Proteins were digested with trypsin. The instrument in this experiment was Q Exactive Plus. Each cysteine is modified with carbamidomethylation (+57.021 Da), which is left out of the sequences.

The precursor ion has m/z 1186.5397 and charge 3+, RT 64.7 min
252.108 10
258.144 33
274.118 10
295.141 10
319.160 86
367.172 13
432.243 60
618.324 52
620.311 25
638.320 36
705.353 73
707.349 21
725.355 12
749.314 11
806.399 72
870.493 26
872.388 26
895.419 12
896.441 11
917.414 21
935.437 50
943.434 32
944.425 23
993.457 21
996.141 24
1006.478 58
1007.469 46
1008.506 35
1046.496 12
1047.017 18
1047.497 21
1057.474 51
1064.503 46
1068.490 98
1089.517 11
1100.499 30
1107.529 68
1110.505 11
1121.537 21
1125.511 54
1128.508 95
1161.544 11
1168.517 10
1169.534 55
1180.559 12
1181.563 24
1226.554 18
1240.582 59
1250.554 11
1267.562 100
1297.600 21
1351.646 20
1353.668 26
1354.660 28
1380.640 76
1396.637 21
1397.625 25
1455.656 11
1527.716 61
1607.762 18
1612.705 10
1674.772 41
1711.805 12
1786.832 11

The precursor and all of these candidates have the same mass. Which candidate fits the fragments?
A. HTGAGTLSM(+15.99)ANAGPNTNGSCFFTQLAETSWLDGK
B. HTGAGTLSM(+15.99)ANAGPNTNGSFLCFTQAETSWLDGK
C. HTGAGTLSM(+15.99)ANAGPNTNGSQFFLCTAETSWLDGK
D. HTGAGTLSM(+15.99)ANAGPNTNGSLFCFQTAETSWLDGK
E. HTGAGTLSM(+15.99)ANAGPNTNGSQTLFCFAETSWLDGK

The answer is C.

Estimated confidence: 0.99
Assignments:
1267.562 y11
1128.508 b12
319.160 y3
1380.640 y12
705.353 y6
806.399 y7
1107.529 y10
1527.716 y13
432.243 y4
1006.478 y9
618.324 y5
1057.474 b11
935.437 y8
1064.503 b12-64
1674.772 y14
638.320 b7
943.434 b10
872.388 b9
620.311 b7-18
707.349 b8-18
1396.637 b15
367.172 b4
725.355 b8
1089.517 y10-18
1110.505 b12-18
1168.517 b13-17
295.141 int(FF)
274.118 int(SW)